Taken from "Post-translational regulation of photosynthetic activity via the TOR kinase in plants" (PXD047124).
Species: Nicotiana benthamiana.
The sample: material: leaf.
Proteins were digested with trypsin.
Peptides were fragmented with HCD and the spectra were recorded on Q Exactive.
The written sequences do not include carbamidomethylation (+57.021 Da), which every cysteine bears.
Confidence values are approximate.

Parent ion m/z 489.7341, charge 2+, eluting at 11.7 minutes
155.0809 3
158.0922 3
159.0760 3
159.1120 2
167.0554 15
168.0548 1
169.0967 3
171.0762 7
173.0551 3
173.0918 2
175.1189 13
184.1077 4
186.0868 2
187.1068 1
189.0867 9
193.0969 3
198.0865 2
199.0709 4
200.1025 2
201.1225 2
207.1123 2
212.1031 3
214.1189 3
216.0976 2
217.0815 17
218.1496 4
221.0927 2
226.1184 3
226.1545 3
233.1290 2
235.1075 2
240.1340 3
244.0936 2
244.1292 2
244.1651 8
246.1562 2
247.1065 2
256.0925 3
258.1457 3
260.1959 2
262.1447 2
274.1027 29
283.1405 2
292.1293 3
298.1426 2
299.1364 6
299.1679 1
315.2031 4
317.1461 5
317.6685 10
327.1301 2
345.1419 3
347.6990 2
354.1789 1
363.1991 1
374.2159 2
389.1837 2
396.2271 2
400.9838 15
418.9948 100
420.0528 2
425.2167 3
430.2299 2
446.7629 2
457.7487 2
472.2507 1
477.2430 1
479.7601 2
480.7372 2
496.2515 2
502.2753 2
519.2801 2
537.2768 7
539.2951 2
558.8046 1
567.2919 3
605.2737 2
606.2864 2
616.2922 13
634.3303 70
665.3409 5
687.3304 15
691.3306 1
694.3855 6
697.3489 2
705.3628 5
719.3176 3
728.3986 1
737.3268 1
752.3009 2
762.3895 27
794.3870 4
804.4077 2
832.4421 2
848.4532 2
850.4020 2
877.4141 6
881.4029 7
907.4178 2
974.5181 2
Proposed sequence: TN(deam)GAPYQAR
ID confidence: secure
Molecular formula: C41H63N13O15
Calculated monoisotopic mass: 977.4567 Da
Bond coverage: 8 of 8
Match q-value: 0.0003
Order not shown by the fragments: none
Peaks accounted for: 158.0922 (y1-17) | 175.1189 (y1) | 189.0867 (a2) | 199.0709 (b2-18) | 217.0815 (b2) | 226.1184 (internal-GAP) | 244.0936 (internal-N(deam)GA) | 246.1562 (y2) | 256.0925 (b3-18) | 274.1027 (b3) | 317.1461 (a4) | 317.6685 (y5^2+) | 327.1301 (b4-18) | 345.1419 (b4) | 374.2159 (y3) | 389.1837 (internal-PYQ) | 537.2768 (y4) | 634.3303 (y5) | 705.3628 (y6) | 762.3895 (y7) | 877.4141 (y8)